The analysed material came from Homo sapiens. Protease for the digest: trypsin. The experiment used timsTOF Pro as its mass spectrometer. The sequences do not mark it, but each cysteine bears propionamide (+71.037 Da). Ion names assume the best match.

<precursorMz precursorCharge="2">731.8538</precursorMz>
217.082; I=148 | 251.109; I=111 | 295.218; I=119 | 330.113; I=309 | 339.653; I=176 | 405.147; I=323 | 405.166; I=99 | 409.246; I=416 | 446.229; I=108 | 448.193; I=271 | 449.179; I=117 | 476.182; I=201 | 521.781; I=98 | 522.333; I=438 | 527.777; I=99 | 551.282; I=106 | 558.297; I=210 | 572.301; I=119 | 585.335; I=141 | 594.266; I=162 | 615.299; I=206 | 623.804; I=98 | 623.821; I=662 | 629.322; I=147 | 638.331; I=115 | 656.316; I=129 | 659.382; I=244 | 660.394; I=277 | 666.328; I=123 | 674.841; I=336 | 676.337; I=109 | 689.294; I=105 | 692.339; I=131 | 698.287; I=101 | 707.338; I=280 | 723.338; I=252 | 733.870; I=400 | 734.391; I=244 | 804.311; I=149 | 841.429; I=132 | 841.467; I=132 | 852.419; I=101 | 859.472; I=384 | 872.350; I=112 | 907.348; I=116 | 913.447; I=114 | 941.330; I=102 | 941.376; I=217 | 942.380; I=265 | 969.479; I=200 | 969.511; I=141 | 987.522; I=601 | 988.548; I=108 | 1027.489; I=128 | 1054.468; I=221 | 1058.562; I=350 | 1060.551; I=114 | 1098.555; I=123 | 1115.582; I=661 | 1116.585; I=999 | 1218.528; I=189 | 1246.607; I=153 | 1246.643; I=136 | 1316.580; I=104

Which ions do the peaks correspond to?
409.25 [y3 +YVK]; 522.33 [y4 +I]; 659.38 [y5 +H]; 859.47 [y7 +EA]; 987.52 [y8 +Q]; 1058.56 [y9 +A]; 1115.58 [y10 +G]; 558.30 [y10²⁺]; 1246.61 [y11 +M]; 623.82 [y11²⁺]; 217.08 [b2 +N(deam)T]; 405.15 [b4 +MG]; 476.18 [b5 +A]; 804.31 [b8 +QEA]; 941.38 [b9 +H]; 1054.47 [b10 +I]; 1316.58 [b12 +YV]; 841.47 [y7-H2O]; 969.51 [y8-H2O]; 1098.56 [y10-NH3]; 615.30 [y11-NH3²⁺]; 330.11 [b3-H2O]; 723.34 [prec-NH3²⁺]

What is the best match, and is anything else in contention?
N(deam)TMGAQEAHIYVK [0.95]